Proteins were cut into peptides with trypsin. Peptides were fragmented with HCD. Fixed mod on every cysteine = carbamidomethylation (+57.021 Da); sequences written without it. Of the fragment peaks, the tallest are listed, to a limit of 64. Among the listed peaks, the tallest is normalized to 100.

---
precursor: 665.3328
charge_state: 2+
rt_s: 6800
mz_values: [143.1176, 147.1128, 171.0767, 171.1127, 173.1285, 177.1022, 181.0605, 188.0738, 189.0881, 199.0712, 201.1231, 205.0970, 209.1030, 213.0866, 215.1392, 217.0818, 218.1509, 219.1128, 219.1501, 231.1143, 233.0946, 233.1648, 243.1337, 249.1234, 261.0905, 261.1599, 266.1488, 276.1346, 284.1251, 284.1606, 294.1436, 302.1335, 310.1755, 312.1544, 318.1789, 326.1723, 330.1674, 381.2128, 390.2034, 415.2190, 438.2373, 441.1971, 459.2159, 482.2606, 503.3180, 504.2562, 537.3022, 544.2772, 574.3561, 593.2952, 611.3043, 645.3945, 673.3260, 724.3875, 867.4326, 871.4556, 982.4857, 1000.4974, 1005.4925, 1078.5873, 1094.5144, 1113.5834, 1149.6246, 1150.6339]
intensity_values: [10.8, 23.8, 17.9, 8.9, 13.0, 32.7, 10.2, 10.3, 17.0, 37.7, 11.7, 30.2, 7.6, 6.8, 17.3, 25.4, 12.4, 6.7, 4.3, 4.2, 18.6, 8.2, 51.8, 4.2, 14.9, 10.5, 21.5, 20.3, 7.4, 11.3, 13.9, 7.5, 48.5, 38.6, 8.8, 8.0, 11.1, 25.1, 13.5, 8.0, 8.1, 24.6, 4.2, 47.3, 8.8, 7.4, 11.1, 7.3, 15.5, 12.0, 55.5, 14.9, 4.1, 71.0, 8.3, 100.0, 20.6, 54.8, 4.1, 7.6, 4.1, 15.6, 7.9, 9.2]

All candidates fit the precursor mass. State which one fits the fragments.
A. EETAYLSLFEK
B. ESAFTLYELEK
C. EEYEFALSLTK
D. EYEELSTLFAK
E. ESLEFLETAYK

The answer is E, ESLEFLETAYK. The b and y ions that match come to 1 for A, 3 for B, 1 for C, 2 for D and 11 for E.

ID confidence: secure, 99%
Peak annotations: 147.1128 (y1), 173.1285 (int. SL-CO), 189.0881 (a2), 199.0712 (b2-H2O), 201.1231 (int. SL), 215.1392 (int. LE-CO), 217.0818 (b2), 233.1648 (int. FL-CO), 243.1337 (int. LE), 261.1599 (int. FL), 284.1251 (int. ETA-H2O), 302.1335 (int. ETA), 310.1755 (y2), 312.1544 (b3-H2O), 330.1674 (b3), 381.2128 (y3), 390.2034 (int. LEF), 415.2190 (int. LETA), 441.1971 (b4-H2O), 482.2606 (y4), 593.2952 (y5-H2O), 611.3043 (y5), 724.3875 (y6), 871.4556 (y7), 982.4857 (y8-H2O), 1000.4974 (y8), 1113.5834 (y9)